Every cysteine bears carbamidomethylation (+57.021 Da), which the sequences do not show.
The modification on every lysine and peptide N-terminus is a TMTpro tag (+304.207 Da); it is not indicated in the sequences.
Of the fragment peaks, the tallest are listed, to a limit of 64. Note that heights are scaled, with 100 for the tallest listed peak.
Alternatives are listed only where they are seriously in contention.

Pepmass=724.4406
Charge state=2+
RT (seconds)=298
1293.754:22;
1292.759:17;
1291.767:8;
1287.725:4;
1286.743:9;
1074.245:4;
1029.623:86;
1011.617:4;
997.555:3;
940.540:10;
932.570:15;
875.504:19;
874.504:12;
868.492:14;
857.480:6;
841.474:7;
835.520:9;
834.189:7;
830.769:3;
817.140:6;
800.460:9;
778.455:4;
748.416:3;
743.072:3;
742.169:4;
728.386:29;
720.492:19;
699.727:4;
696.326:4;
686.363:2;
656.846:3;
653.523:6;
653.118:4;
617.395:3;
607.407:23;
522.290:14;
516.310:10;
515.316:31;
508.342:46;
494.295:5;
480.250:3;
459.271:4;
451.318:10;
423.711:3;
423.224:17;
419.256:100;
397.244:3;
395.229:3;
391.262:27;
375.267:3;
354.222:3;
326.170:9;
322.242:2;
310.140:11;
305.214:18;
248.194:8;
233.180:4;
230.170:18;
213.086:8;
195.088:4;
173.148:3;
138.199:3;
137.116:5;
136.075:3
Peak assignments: 451.32 (y1 +K), 508.34 (y2 +G), 607.41 (y3 +V), 720.49 (y4 +I), 835.52 (y5 +D), 932.57 (y6 +P), 1029.62 (y7 +P), 515.32 (y7 2+), 419.26 (b1 +N), 516.31 (b2 +P), 728.39 (b4 +PD), 841.47 (b5 +I), 940.54 (b6 +V), 997.56 (b7 +G), 1011.62 (y7-H2O), 391.26 (a1), 213.09 (int PD), 310.14 (int PPD), 326.17 (int PDI), 423.22 (int PPDI), 522.29 (int PPDIV), 305.21 (whole tag)
Best hit: NPPDIVGK (99%)
Modified residues: only the fixed ones
Elemental formula: C53[13C]14H112N12[15N]4O18
Share of listed intensity explained: 66%
Taxon: Homo sapiens
Neutral mass: 1446.867 Da
Order not shown by the fragments: none

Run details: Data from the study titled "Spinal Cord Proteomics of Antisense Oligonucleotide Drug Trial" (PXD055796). Sample: Homo sapiens. Experimental condition: run type: fraction series; material: spinal cord tissue; extract: high-pH reversed-phase peptide fraction; fraction: 86. Proteolysis: trypsin. These are HCD spectra acquired on Orbitrap Astral.